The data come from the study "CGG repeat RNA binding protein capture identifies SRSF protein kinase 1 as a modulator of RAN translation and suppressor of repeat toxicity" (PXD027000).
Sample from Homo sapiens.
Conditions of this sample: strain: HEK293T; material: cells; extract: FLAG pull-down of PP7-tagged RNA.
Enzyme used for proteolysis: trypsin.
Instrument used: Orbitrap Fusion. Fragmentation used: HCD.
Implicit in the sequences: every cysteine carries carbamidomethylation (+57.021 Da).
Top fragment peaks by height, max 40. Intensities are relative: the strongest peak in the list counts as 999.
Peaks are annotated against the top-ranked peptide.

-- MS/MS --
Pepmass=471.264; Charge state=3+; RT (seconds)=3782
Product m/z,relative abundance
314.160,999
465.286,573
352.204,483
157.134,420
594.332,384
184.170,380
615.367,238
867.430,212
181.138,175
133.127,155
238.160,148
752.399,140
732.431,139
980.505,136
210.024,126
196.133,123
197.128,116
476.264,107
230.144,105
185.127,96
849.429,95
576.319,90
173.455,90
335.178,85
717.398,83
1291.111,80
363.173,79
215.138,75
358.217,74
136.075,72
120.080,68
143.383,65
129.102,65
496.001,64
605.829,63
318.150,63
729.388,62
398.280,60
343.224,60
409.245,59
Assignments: [(181.138, "y1 +R[Label:13C(6)]"), (238.160, "y2 +G"), (352.204, "y3 +N"), (465.286, "y4 +I"), (594.332, "y5 +E"), (752.399, "y7 +GT"), (867.430, "y8 +D"), (980.505, "y9 +L"), (185.127, "b2 +AL"), (717.398, "b7"), (335.178, "y3-NH3"), (576.319, "y5-H2O"), (849.429, "y8-H2O"), (605.829, "y11-NH3^2"), (157.134, "a2"), (476.264, "int DK[Label:2H(4)]LD")]
Shortlist:
1. ALDK[Label:2H(4)]LDGTEINGR[Label:13C(6)]: firm, 99%
Modified residues: a SILAC label on K4 and a heavy SILAC label on R13
Cleavages seen: 10 of 12
Taxon: Homo sapiens
Precursor neutral mass: 1410.770 Da
Order not fixed by the main ion series: A1-L2, D3-K4